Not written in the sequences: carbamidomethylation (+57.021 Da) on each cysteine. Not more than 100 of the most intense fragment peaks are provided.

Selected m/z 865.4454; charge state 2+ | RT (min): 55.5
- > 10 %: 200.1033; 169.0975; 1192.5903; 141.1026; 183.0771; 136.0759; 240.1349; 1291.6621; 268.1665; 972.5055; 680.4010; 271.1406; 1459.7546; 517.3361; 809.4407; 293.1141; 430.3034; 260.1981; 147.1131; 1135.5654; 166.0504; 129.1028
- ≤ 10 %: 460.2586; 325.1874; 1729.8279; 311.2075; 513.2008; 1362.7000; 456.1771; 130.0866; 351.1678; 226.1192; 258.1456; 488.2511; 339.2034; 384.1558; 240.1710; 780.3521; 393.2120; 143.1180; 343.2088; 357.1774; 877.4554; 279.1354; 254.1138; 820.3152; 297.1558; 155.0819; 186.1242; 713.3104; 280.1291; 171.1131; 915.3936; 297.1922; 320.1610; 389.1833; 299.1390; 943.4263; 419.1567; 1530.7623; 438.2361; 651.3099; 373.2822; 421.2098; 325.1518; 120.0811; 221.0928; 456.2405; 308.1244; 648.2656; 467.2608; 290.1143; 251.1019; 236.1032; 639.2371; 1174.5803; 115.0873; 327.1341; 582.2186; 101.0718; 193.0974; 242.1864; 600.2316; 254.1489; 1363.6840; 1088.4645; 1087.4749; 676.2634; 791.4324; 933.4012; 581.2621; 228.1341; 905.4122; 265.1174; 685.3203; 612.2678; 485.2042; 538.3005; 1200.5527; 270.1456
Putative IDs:
  AQAPAVGYYEYSGILK - firm
Modified residues: none | Molecular formula: C81H120N18O24 | Protein: Methyl-accepting chemotaxis protein (HMPREF9195_01424, A0AA87NLM5) | Measured neutral mass: 1728.876 Da
Marked peaks:
- 147.1131: y(1)
- 260.1981: y(2)
- 373.2822: y(3)
- 430.3034: y(4)
- 517.3361: y(5)
- 680.4010: y(6)
- 809.4407: y(7)
- 972.5055: y(8)
- 1135.5654: y(9)
- 1192.5903: y(10)
- 1291.6621: y(11)
- 1362.7000: y(12)
- 1459.7546: y(13)
- 200.1033: b(2)
- 271.1406: b(3)
- 538.3005: b(6)
- 129.1028: y(1)-H2O
- 130.0866: y(1)-NH3
- 242.1864: y(2)-H2O
- 791.4324: y(7)-H2O
- 1174.5803: y(10)-H2O
- 183.0771: b(2)-NH3
- 254.1138: b(3)-NH3
- 351.1678: b(4)-NH3
- 141.1026: AP-CO internal
- 143.1180: AV-CO internal
- 169.0975: AP internal
- 171.1131: AV internal
- 193.0974: GY-CO internal
- 221.0928: GY internal
- 228.1341: AVG internal
- 240.1349: APA internal
- 251.1019: YS internal
- 258.1456: SGI internal
- 265.1174: YE-CO internal
- 268.1665: PAV internal
- 290.1143: YSG-H2O internal
- 293.1141: YE internal
- 297.1558: QAP internal
- 299.1390: YY-CO internal
- 308.1244: YSG internal
- 320.1610: VGY internal
- 325.1874: PAVG internal
- 327.1341: YY internal
- 339.2034: APAV internal
- 384.1558: GYY internal
- 421.2098: YSGI internal
- 456.1771: YYE internal
- 488.2511: PAVGY internal
- 513.2008: GYYE internal
- 101.0718: Q immonium
- 136.0759: Y immonium

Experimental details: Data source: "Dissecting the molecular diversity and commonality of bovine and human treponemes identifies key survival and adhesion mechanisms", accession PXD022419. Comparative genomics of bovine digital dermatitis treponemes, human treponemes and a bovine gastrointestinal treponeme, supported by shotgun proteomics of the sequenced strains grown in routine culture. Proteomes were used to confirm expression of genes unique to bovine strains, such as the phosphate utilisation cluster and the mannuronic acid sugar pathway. Recorded for this sample: material: cell pellet. For digestion, trypsin was used. The spectra were recorded on Q Exactive.